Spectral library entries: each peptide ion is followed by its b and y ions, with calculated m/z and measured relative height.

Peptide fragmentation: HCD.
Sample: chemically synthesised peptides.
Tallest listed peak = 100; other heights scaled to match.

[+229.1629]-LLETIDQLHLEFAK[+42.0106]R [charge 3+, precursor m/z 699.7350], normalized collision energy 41
175.12 36 y1
343.25 39 b1
416.26 13 y3
456.34 32 b2
471.76 10 y7^2+
563.33 48 y4
585.38 62 b3
646.87 10 b9^2+
686.43 83 b4
692.37 81 y5
799.51 14 b5
805.46 100 y6
914.54 85 b6
942.52 58 y7
1042.60 55 b7
1155.68 18 b8

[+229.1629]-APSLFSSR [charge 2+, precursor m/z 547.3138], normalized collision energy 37
175.12 42 y1
262.15 7 y2
301.21 71 b1
349.18 6 y3
397.21 3 y7^2+
398.26 2 b2
485.29 22 b3
496.25 8 y4
598.38 62 b4
609.34 6 y5
696.37 9 y6
745.44 28 b5
793.42 100 y7
832.48 15 b6

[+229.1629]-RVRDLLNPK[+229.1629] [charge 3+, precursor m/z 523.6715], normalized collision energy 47
193.64 3 b1^2+
237.17 13 y2^2+
321.22 17 b3^2+
376.28 68 y1
378.74 18 b4^2+
386.27 14 b1
435.28 6 b5^2+
473.33 100 y2
485.34 5 b2
491.82 6 b6^2+
548.84 9 b7^2+
587.37 14 y3
592.37 2 y8^2+
597.37 4 b8^2+
641.44 3 b3
700.46 5 y4
756.47 2 b4
813.54 3 y5
982.64 2 b6
1193.73 2 b8

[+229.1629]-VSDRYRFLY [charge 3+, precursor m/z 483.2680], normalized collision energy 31
182.08 76 y1
295.17 12 y2
329.24 14 b1
344.20 37 b4^2+
416.27 14 b2
425.73 7 b5^2+
459.25 93 y6^2+
503.79 7 b6^2+
531.30 100 b3
560.28 19 y8^2+
577.32 3 b7^2+
598.33 19 y4
761.40 29 y5

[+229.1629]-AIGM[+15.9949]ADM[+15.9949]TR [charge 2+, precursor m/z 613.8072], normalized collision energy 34
175.12 69 y1
276.17 21 y2
301.21 100 b1
414.29 67 b2
423.20 85 y3
471.31 24 b3
538.23 6 y4
609.27 15 y5
618.35 12 b4
689.39 8 b5
804.41 54 b6
813.32 10 y7
926.41 7 y8
951.45 6 b7